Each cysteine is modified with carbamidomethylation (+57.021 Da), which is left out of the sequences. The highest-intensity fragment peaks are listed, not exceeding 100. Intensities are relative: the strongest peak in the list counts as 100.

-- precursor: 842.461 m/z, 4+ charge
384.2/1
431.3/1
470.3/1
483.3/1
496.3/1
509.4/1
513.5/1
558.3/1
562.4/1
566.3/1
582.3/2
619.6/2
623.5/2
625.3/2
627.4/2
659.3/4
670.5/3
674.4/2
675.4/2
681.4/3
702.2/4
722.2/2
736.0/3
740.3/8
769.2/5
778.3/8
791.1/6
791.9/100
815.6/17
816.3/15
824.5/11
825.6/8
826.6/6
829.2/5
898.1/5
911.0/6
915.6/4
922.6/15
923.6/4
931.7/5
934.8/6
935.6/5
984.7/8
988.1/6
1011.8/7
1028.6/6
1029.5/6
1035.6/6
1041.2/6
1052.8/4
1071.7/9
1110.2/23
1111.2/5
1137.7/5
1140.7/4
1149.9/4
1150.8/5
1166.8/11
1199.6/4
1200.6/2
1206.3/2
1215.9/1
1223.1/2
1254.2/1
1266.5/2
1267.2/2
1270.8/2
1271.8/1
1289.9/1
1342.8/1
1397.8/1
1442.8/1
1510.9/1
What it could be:
  R[Label:13C(6)15N(4)]LDQELDFILSQQK[Label:13C(6)15N(2)]ELEDLLSPLEELVK[Label:13C(6)15N(2)] (prob. 98%)
Elemental formula: C131[13C]18H246N28[15N]8O50
Share of listed intensity explained: 29%
Cleavages seen: 8 of 27
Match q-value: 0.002
Source protein: Nuclear pore glycoprotein p62 (NUP62, P37198)
Neutral mass: 3365.815 Da
Residues whose order the peaks leave open: R1-I9, L10-E15, S21-V27
Assigned peaks: b18³⁺ at 740.3 | b19³⁺ at 778.3 | b20³⁺ at 816.3 | y8 at 922.6 | y8 M+1 at 923.6 | b15²⁺ at 931.7 | b16²⁺ at 988.1 | y9 at 1035.6 | b17²⁺ at 1052.8 | b27³⁺ at 1071.7 | b18²⁺ at 1110.2 | b9 at 1140.7 | b19²⁺ at 1166.8 | b20²⁺ at 1223.1

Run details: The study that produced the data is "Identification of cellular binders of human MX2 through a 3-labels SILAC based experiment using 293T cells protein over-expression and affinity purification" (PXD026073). Taxon: Homo sapiens. Conditions of this sample: strain: 293T; material: cell lysate; extract: streptavidin affinity purification. Protease: trypsin. MS used: LTQ Orbitrap Velos. Expect fragment mass errors of up to 0.5 m/z.